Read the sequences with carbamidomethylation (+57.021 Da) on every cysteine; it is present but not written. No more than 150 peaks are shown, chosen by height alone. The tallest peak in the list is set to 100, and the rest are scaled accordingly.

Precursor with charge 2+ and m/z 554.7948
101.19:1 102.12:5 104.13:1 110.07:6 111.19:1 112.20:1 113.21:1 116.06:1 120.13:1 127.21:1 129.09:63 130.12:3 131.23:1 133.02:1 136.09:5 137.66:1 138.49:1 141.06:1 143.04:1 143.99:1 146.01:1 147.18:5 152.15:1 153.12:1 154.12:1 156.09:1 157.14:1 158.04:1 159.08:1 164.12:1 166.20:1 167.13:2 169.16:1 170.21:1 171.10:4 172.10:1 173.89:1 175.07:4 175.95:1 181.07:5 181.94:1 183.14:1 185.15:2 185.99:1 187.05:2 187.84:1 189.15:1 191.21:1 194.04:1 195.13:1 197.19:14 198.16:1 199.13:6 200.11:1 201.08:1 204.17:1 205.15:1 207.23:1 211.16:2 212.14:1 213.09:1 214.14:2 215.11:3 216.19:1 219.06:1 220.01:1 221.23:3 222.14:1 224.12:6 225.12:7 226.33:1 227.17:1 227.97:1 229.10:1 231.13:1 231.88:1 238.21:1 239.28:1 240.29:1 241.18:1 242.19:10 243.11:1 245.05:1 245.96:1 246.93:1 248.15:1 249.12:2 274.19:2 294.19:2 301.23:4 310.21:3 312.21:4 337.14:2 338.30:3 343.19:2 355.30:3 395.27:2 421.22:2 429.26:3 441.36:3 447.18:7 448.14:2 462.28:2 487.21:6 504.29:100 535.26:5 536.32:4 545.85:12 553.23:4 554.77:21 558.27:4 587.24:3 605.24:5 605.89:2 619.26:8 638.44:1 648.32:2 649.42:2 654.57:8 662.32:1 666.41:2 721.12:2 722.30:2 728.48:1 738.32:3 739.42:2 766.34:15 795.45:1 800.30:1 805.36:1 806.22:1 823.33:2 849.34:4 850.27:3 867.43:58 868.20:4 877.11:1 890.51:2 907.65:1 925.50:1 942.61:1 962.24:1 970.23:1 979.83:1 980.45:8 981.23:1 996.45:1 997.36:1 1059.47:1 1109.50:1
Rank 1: KLTFDPMTR
P(correct): 0.99
Alternative assignments: none
Modified residues: none
Mass error: +0.3 ppm
Explained intensity: 46%
Bond coverage: 6 of 8
Observed mass: 1107.575 Da
Identified fragments: 175.07: y1 +R | 504.29: y4 +PMT | 619.26: y5 +D | 310.21: y5^2 | 766.34: y6 +F | 867.43: y7 +T | 980.45: y8 +L | 242.19: b2 +KL | 343.19: b3 +T | 605.24: b5 +FD | 487.21: y4-17 | 849.34: y7-18 | 224.12: b2-18 | 225.12: b2-17 | 587.24: b5-18 | 214.14: a2 | 462.28: a4 | 545.85: p-18^2

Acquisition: Digestion was done with trypsin. Acquired on Orbitrap Fusion Lumos. Expect fragment mass errors of up to 0.5 m/z.